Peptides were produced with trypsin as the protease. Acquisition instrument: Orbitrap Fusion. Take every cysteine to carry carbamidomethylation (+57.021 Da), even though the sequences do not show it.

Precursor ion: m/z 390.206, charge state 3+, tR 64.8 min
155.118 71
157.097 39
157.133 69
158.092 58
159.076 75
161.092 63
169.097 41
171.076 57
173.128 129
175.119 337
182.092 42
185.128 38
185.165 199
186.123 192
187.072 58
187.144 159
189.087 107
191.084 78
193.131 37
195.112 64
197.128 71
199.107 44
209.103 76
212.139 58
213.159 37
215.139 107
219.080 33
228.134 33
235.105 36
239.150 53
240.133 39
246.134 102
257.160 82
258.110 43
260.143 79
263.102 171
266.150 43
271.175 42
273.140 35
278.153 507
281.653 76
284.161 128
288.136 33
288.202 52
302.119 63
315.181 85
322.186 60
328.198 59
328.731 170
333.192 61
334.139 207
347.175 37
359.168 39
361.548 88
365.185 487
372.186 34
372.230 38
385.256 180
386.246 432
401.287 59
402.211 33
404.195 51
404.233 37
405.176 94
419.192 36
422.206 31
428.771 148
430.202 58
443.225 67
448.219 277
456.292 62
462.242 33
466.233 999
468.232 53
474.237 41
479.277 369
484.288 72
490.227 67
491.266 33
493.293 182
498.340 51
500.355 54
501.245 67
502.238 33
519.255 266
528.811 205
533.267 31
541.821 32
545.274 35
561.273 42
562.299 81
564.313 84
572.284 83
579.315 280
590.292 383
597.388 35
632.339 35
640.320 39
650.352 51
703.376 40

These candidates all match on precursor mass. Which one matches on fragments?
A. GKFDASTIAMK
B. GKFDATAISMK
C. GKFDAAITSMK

The answer is C, GKFDAAITSMK. Matched b and y ions stand at 6 for A, 7 for B and 11 for C.

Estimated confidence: firm, 99%
Peak identities: b3-H2O++ 158.092 | b2-NH3 169.097 | b2 186.123 | internal-DAA 258.110 | y2-H2O 260.143 | y2 278.153 | b3-H2O 315.181 | b3 333.192 | internal-FDA 334.139 | y3-H2O 347.175 | y3 365.185 | internal-FDAA 405.176 | b4 448.219 | y4 466.233 | b5-H2O 501.245 | b5 519.255 | a6 562.299 | b6-H2O 572.284 | y5 579.315 | b6 590.292 | y6-H2O 632.339 | y6 650.352 | b7 703.376
Another precursor seems to contribute: AHLFGGGAAPLR (3+), giving y1 175.119 | b2 209.103 | y2 288.202 | b3 322.186 | y3 385.256 | y4 456.292 | b7 640.320